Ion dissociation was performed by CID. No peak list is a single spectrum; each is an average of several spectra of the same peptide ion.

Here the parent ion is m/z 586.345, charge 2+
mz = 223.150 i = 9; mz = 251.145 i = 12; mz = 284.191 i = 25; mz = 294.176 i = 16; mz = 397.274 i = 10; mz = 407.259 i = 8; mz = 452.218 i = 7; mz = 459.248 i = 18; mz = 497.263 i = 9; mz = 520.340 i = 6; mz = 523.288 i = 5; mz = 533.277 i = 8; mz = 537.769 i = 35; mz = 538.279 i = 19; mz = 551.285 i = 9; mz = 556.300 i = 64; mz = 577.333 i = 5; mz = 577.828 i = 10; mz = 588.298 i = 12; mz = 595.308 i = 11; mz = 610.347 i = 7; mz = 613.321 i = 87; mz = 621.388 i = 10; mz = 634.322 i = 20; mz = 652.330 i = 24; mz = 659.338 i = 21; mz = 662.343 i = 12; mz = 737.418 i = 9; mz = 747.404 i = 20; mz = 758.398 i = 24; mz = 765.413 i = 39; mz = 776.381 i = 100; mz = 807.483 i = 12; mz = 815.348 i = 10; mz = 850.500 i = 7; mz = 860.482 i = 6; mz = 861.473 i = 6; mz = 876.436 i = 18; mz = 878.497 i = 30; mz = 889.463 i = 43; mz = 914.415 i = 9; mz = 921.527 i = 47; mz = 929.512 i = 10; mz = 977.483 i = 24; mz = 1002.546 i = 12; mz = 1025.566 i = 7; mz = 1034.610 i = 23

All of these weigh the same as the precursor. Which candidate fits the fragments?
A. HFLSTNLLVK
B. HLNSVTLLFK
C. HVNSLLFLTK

B; HLNSVTLLFK. Looking at matched b and y ions, we get 2 for A, 14 for B and 4 for C.

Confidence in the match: 0.99
Fragment ions:
a2 223.150
b2 251.145
y2 294.176
y3 407.259
b4 452.218
y4 520.340
a5 523.288
b5-18 533.277
b5 551.285
p-18^2+ 577.333
p-17^2+ 577.828
y5 621.388
b6-18 634.322
b6 652.330
a7 737.418
b7-18 747.404
b7 765.413
y7 807.483
a8 850.500
b8-18 860.482
b8-17 861.473
b8 878.497
y8 921.527
b9 1025.566
y9 1034.610